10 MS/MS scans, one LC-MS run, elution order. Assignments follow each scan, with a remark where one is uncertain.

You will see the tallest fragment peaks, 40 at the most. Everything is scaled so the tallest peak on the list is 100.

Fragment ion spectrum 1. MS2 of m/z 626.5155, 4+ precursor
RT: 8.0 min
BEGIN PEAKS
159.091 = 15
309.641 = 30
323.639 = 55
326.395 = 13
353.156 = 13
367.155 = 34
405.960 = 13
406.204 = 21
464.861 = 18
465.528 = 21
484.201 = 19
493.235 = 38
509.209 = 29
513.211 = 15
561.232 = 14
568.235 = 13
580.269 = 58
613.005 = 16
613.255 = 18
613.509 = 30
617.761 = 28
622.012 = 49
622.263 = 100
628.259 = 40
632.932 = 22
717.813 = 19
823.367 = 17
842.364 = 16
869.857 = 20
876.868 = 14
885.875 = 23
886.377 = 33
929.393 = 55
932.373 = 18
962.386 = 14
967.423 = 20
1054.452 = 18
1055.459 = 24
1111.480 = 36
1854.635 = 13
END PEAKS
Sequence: (+26.02)-HGSGSGHSSSYGQHGSGSGWSSSSGR (35%); other (65%)
Neutral mass: 2502.033 Da
Fragment annotation: 159.091 is Imm-W, 323.639 is b7²⁺, 367.155 is b8²⁺, 406.204 is y4, 464.861 is b14³⁺, 493.235 is y5, 509.209 is b6, 580.269 is y6, 622.012 is p-H2O⁴⁺, 622.263 is p-NH3⁴⁺, 628.259 is b13²⁺, 823.367 is y8, 842.364 is y17²⁺, 876.868 is y18-H2O²⁺, 885.875 is y18²⁺, 886.377 is y18²⁺ M+1, 929.393 is y19²⁺, 962.386 is b20²⁺, 967.423 is y10, 1054.452 is y11, 1111.480 is y12

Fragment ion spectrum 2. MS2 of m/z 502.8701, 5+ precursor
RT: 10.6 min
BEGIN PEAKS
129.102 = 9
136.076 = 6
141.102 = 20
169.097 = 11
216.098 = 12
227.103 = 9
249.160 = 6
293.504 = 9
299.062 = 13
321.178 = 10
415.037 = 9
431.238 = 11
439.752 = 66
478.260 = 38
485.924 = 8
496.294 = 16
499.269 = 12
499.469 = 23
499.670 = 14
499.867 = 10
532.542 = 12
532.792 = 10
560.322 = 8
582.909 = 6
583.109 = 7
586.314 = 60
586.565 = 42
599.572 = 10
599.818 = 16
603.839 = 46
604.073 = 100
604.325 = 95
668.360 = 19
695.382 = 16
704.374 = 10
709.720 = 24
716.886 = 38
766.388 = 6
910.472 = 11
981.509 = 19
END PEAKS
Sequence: PASQPRPESKPESQIPPQRPQR (90%)
Precursor error: -0.3 ppm
Neutral mass: 2509.314 Da
Fragment annotation: 141.102 is a2, 169.097 is b2, 216.098 is internal SQ, 227.103 is internal PE, 293.504 is y7³⁺, 431.238 is y7-NH3²⁺, 439.752 is y7²⁺, 478.260 is y12³⁺, 496.294 is y8²⁺, 499.269 is p-H2O⁵⁺, 499.469 is p-NH3⁵⁺, 499.670 is p-NH3⁵⁺ M+1, 499.867 is p-NH3⁵⁺ M+2, 560.322 is y9²⁺, 603.839 is y10²⁺, 668.360 is y11²⁺, 695.382 is internal PRPESK, 704.374 is b19³⁺, 709.720 is y18³⁺, 716.886 is y12²⁺

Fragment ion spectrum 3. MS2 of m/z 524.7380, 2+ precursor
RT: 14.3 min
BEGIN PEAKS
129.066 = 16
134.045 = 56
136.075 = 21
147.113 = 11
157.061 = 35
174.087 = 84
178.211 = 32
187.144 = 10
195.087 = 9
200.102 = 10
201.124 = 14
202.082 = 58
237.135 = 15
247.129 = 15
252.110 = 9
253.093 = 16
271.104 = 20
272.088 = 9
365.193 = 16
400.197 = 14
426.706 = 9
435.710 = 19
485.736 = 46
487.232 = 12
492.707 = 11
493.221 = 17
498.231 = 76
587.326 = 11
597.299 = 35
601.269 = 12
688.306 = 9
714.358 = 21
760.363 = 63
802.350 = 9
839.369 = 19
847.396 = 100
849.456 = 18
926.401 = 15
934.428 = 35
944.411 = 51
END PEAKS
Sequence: NSSYVHGGLD (99%)
Precursor error: -0.7 ppm
Neutral mass: 1047.461 Da
Fragment annotation: 134.045 is y1, 136.075 is Imm-Y, 174.087 is a2, 195.087 is internal HG, 202.082 is b2, 237.135 is internal VH, 247.129 is y2, 252.110 is internal HGG, 271.104 is b3-H2O, 272.088 is b3-NH3, 365.193 is internal HGGL, 400.197 is internal YVH, 487.232 is internal SYVH, 498.231 is y5, 597.299 is y6, 688.306 is b6, 760.363 is y7, 802.350 is b8, 847.396 is y8, 934.428 is y9

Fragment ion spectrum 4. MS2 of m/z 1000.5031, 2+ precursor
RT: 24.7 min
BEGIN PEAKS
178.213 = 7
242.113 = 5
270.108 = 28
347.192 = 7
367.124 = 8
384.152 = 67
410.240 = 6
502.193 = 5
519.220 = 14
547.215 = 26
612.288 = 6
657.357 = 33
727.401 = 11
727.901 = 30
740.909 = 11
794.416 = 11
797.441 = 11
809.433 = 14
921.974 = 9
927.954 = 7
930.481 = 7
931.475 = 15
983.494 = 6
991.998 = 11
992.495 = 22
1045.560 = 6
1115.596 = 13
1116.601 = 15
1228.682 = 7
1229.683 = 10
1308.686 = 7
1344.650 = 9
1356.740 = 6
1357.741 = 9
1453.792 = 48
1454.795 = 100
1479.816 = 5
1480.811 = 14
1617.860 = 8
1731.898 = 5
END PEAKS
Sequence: (+26.02)-DQNYPGAIAIHHPNVAEK (80%); other (20%)
Neutral mass: 1998.992 Da
Fragment annotation: 242.113 is a2, 270.108 is b2, 347.192 is y3, 367.124 is b3-NH3, 384.152 is b3, 410.240 is internal PGAIA, 519.220 is a4, 547.215 is b4, 657.357 is y6, 727.401 is y14²⁺, 794.416 is y7, 931.475 is y8, 991.998 is p-NH3²⁺, 992.495 is p-NH3²⁺ M+1, 1115.596 is y10, 1116.601 is y10 M+1, 1228.682 is y11, 1229.683 is y11 M+1, 1356.740 is y13, 1357.741 is y13 M+1, 1453.792 is y14

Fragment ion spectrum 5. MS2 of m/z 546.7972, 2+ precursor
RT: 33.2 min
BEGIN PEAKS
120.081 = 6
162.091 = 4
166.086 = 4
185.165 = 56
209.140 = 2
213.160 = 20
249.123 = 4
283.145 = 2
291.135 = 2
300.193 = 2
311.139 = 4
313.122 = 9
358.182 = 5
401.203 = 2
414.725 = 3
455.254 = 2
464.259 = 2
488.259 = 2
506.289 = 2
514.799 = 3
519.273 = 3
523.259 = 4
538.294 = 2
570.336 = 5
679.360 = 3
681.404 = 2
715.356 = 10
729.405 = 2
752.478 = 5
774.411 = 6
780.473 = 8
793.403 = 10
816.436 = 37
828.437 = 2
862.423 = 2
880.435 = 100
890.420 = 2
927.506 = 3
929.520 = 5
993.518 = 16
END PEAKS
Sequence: VLSNRPIM(+15.99)F (99%)
Precursor error: +0.1 ppm
Neutral mass: 1091.580 Da
Fragment annotation: 120.081 is Imm-F, 166.086 is y1, 185.165 is a2, 213.160 is b2, 249.123 is y2-CH4SO, 300.193 is b3, 313.122 is y2, 358.182 is internal SNR, 455.254 is b8-H2O²⁺, 464.259 is b8²⁺, 488.259 is y8-H2O²⁺, 514.799 is p-CH4SO²⁺, 523.259 is y4, 570.336 is b5, 679.360 is y5, 729.405 is y6-CH4SO, 752.478 is a7, 780.473 is b7, 793.403 is y6, 816.436 is y7-CH4SO, 862.423 is y7-H2O, 880.435 is y7, 927.506 is b8, 929.520 is y8-CH4SO, 993.518 is y8

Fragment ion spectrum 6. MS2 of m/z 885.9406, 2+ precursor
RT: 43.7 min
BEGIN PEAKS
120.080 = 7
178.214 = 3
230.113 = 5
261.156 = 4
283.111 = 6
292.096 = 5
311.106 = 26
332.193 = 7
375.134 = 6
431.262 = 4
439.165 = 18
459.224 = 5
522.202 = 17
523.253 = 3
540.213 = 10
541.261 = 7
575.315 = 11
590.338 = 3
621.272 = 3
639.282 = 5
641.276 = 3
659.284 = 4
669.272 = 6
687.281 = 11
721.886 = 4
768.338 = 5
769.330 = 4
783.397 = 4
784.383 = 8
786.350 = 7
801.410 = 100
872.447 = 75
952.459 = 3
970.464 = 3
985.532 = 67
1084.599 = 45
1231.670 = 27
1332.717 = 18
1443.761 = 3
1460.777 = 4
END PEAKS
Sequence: FM(+31.99)QTFVLAPEGSVANK (85%); other (15%)
Precursor error: +0.5 ppm
Neutral mass: 1769.867 Da
Fragment annotation: 120.080 is Imm-F, 230.113 is internal QT, 261.156 is y2, 283.111 is a2, 292.096 is internal M(+31.99)Q, 311.106 is b2, 332.193 is y3, 431.262 is y4, 439.165 is b3, 522.202 is b4-H2O, 540.213 is b4, 541.261 is internal PEGSVA, 575.315 is y6, 659.284 is a5, 669.272 is b5-H2O, 687.281 is b5, 721.886 is y14-H2O²⁺, 768.338 is b6-H2O, 769.330 is b6-NH3, 783.397 is y8-H2O, 784.383 is y8-NH3, 786.350 is b6, 801.410 is y8, 872.447 is y9, 952.459 is b8-H2O, 970.464 is b8, 985.532 is y10, 1084.599 is y11, 1231.670 is y12, 1332.717 is y13, 1443.761 is y14-NH3, 1460.777 is y14

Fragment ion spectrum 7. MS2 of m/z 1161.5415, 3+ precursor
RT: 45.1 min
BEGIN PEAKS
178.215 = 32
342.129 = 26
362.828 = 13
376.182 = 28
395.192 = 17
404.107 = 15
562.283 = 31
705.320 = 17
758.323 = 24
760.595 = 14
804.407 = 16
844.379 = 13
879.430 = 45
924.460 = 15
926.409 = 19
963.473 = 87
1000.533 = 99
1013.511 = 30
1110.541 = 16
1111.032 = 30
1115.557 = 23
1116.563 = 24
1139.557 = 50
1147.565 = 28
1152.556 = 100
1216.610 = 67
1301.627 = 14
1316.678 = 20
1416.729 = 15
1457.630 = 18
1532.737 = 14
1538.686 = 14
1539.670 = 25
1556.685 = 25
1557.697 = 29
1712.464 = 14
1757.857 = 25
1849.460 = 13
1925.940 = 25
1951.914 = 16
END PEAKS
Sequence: YSTPTYTGGQSEGQVPAPEDTVTDPVELSVNDK with an M+1 precursor (90%)
Neutral mass: 3481.603 Da (M+1 peak)
Fragment annotation: 342.129 is internal PED, 376.182 is y3, 395.192 is internal PAPE, 562.283 is y5, 804.407 is y7, 879.430 is y16²⁺, 963.473 is y18²⁺, 1000.533 is y9, 1115.557 is y10, 1116.563 is y10 M+1, 1216.610 is y11, 1416.729 is y13, 1457.630 is b14, 1538.686 is b15-H2O, 1539.670 is b15-NH3, 1556.685 is b15, 1557.697 is b15 M+1, 1757.857 is y16, 1925.940 is y18

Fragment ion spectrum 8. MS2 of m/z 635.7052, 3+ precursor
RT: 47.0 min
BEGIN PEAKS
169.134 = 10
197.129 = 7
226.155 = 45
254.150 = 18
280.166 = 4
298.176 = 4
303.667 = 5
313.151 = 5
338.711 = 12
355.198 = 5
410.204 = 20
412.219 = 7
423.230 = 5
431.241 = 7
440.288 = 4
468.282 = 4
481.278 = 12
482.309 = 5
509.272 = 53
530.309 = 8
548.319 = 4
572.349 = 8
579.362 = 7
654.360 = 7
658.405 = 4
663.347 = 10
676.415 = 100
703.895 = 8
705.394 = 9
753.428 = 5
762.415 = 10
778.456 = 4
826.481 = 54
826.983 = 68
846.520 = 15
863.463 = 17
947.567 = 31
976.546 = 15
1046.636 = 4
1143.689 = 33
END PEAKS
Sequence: (+26.02)-NLPPSGAVPVTGIPPHVVK (85%); other (15%)
Precursor error: +2.8 ppm
Neutral mass: 1904.094 Da
Fragment annotation: 169.134 is internal VP-CO, 197.129 is internal VP, 226.155 is a2, 254.150 is b2, 280.166 is internal PVT-H2O, 298.176 is internal PVT, 313.151 is internal PSGA, 338.711 is y6²⁺, 355.198 is internal PVTG, 410.204 is internal PPSGA, 412.219 is internal PSGAV, 431.241 is internal PPHV, 468.282 is internal PVTGI, 482.309 is y4, 509.272 is internal PPSGAV, 530.309 is internal PPHVV, 572.349 is y11²⁺, 579.362 is y5, 663.347 is b7, 676.415 is y6, 762.415 is b8, 826.481 is y17²⁺, 826.983 is y17²⁺ M+1, 846.520 is y8, 947.567 is y9, 1046.636 is y10, 1143.689 is y11

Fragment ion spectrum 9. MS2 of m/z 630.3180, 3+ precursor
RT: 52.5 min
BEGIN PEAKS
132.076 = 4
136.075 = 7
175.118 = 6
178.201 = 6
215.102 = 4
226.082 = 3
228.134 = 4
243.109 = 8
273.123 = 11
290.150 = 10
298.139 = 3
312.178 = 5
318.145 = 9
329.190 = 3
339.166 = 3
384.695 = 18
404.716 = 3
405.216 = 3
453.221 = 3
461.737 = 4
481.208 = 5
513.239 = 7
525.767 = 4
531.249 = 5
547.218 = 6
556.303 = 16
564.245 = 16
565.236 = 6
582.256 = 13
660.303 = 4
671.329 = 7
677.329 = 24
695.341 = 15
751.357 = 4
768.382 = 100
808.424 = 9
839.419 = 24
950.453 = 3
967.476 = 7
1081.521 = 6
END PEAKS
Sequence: (+26.02)-QYYTLLNQAPDMLHR (90%)
Precursor error: +1.1 ppm
Neutral mass: 1887.932 Da
Fragment annotation: 136.075 is Imm-Y, 175.118 is y1, 228.134 is internal LN, 243.109 is internal NQ, 290.150 is a2, 312.178 is y2, 318.145 is b2, 384.695 is y6²⁺, 481.208 is b3, 556.303 is y4, 564.245 is b4-H2O, 582.256 is b4, 671.329 is y5, 677.329 is b5-H2O, 695.341 is b5, 751.357 is y6-NH3, 768.382 is y6, 808.424 is b6, 839.419 is y7, 950.453 is y8-NH3, 967.476 is y8, 1081.521 is y9

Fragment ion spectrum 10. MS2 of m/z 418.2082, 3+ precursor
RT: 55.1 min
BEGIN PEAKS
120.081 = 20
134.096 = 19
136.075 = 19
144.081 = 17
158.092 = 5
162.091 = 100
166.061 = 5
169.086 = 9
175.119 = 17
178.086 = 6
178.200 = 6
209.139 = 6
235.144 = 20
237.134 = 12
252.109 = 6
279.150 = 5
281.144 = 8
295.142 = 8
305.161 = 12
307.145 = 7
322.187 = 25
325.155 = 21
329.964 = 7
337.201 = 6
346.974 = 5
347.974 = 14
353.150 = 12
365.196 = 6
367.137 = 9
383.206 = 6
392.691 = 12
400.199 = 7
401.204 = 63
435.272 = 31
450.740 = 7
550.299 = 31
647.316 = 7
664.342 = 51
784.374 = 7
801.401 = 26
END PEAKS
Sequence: (+42.01)-FYVHNDIFR (85%); other (15%)
Precursor error: -0.7 ppm
Neutral mass: 1251.603 Da
Fragment annotation: 120.081 is Imm-F, 136.075 is Imm-Y, 158.092 is y1-NH3, 162.091 is a1, 175.119 is y1, 209.139 is internal VH-CO, 237.134 is internal VH, 252.109 is internal HN, 295.142 is b4²⁺, 305.161 is y2-NH3, 322.187 is y2, 325.155 is a2, 353.150 is b2, 367.137 is internal HND, 392.691 is y6-NH3²⁺, 400.199 is internal YVH, 401.204 is y6²⁺, 435.272 is y3, 450.740 is y7²⁺, 550.299 is y4, 647.316 is y5-NH3, 664.342 is y5, 784.374 is y6-NH3, 801.401 is y6

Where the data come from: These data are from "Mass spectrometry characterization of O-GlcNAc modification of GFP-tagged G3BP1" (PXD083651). Organisms in this study: Homo sapiens and Rattus norvegicus. The study asks whether O-GlcNAcylation regulates stress granule formation in cardiomyocytes through the stress granule scaffold G3BP1. EGFP-tagged human G3BP1 was expressed in rat H9c2 cardiac cells, affinity purified, and the gel band was analysed by LC-MS/MS to map O-GlcNAc sites. Proteolytic enzyme: trypsin. The instrument was Orbitrap Fusion Lumos, and the fragmentation method was HCD.